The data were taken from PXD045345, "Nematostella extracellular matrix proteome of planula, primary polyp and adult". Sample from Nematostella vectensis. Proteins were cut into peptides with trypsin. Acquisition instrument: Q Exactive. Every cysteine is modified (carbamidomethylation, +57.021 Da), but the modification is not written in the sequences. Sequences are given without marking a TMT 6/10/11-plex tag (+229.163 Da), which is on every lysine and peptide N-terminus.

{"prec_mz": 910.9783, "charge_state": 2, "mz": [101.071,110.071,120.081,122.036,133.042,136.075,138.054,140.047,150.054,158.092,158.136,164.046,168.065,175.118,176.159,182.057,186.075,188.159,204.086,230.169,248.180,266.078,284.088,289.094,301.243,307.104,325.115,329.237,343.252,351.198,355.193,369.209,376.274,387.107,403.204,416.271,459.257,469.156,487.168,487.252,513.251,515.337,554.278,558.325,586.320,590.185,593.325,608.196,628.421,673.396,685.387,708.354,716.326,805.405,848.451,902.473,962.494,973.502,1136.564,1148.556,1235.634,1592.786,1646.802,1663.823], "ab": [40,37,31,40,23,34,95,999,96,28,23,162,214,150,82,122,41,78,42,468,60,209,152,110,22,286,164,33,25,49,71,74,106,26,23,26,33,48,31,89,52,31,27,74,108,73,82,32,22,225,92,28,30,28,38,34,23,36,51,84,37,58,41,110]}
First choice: PCVVYGGADIGSQLR (99%)
Modifications: only the fixed ones
Elemental formula: C76[13C]4H130N21[15N]O24S
Calculated monoisotopic mass: 1819.9454 Da
Mass error: -1.8 ppm
Matched intensity: 28%
Bond coverage: 7 of 14
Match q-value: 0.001
Precursor neutral mass: 1819.942 Da
Annotated peaks: 101.071 (imm(Q)) | 133.042 (imm(C(cam))) | 136.075 (imm(Y)) | 158.092 (y1-NH3) | 175.118 (y1) | 230.169 (whole tag) | 459.257 (a2) | 487.252 (b2) | 558.325 (a3) | 586.320 (b3) | 673.396 (y6) | 685.387 (b4) | 848.451 (b5) | 962.494 (b7) | 973.502 (y10) | 1136.564 (y11) | 1148.556 (b9) | 1235.634 (y12)